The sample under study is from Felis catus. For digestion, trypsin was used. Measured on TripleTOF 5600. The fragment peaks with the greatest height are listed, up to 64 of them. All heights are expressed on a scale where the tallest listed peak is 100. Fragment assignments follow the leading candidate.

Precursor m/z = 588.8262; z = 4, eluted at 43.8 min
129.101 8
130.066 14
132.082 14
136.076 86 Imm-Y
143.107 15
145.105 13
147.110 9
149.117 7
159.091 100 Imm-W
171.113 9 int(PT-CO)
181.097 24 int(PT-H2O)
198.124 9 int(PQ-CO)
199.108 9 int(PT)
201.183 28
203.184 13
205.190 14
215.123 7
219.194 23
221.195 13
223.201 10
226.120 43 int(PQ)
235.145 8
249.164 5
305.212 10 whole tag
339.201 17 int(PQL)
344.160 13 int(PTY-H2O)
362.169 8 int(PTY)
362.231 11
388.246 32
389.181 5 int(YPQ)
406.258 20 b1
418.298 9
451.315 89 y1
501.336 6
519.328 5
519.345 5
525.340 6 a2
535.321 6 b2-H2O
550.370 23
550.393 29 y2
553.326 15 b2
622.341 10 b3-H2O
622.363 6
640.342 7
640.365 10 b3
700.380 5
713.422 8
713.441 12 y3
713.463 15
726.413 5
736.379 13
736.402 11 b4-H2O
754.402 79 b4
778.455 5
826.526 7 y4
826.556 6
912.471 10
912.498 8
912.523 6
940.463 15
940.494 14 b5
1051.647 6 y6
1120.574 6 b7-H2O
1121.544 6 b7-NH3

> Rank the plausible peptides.
1. [+304.2054]-TFSNWPTYPQLYVK[+304.2054], 99%